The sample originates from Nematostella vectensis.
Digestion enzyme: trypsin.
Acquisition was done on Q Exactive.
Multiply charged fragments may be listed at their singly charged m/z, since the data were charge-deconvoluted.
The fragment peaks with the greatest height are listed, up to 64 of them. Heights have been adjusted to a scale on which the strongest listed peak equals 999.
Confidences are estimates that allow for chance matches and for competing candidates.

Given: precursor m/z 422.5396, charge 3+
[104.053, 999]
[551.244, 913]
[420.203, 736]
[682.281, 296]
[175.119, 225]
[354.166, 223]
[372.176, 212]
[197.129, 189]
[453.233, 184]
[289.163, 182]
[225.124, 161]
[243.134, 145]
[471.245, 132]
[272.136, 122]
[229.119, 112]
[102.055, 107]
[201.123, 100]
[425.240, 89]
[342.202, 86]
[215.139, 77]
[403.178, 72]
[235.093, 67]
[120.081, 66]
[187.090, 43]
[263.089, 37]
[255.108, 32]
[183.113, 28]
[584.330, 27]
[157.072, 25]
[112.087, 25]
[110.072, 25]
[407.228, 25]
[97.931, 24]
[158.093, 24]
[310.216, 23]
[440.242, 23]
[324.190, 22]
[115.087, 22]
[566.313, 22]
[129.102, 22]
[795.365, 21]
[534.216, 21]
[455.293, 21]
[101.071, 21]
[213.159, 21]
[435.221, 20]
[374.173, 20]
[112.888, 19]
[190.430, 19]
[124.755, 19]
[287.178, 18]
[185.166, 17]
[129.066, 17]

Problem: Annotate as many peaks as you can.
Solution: 102.055 (a1); 104.053 (imm(M)); 112.087 (imm(R-NH3)); 158.093 (y1-NH3); 175.119 (y1); 185.166 (int(VL-CO)); 201.123 (int(EV-CO)); 213.159 (int(VL)); 215.139 (a2); 225.124 (b2-H2O); 229.119 (int(EV)); 235.093 (int(MM-CO)); 243.134 (b2); 263.089 (int(MM)); 272.136 (y2-NH3); 289.163 (y2); 324.190 (int(LEV-H2O)); 342.202 (int(LEV)); 354.166 (b3-H2O); 372.176 (b3); 403.178 (y3-NH3); 420.203 (y3); 453.233 (b4-H2O); 471.245 (b4); 534.216 (y4-NH3); 551.244 (y4); 566.313 (b5-H2O); 584.330 (b5); 682.281 (y5); 795.365 (y6)

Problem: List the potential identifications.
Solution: ELEVLMMMNR (near certain)